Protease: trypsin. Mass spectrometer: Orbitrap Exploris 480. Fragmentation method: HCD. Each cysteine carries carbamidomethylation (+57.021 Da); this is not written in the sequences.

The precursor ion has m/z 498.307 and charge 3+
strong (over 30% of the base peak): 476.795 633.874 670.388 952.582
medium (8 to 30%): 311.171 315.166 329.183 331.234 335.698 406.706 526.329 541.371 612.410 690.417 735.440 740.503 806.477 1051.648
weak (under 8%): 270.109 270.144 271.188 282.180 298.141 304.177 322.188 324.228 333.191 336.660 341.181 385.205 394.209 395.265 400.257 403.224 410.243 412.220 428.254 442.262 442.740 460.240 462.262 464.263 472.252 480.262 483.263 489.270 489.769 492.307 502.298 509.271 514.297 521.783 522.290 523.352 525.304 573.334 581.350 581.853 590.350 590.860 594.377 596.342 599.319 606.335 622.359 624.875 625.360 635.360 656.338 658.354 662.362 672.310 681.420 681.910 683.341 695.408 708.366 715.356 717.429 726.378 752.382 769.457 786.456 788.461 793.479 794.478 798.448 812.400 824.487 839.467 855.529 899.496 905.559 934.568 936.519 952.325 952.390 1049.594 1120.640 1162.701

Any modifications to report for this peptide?
No, nothing to report.

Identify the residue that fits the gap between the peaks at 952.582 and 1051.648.
Delta = 99.066; match: valine (V) (residue mass 99.068).

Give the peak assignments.
y5²⁺ (271.188), int(API) (282.180), int(LSQ-H2O) (311.171), int(SQV) (315.166), int(PII) (324.228), int(LSQ) (329.183), y3 (331.234), int(PDK) (341.181), int(APII) (395.265), int(SQVP) (412.220), b4 (442.262), y9²⁺ (476.795), parent-H2O³⁺ (492.307), int(PDKAP) (509.271), b10²⁺ (525.304), y10²⁺ (526.329), y5 (541.371), b11-NH3²⁺ (573.334), y11-H2O²⁺ (581.350), y6 (612.410), int(PDKAPI) (622.359), y12-H2O²⁺ (624.875), y12-NH3²⁺ (625.360), y12²⁺ (633.874), y13-H2O²⁺ (681.420), y13-NH3²⁺ (681.910), y13²⁺ (690.417), y7 (740.503), y8 (855.529), y9-H2O (934.568), y9 (952.582), b10 (1049.594), y10 (1051.648)

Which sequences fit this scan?
LLSQVPDKAPIIAK (near certain)

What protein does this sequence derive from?
Iron-containing redox enzyme family protein (BHS09_17395, A0AAE6G095), residues 207 to 220; the same sequence is also encoded elsewhere (other genes: 1).

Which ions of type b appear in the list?
b4 and b10.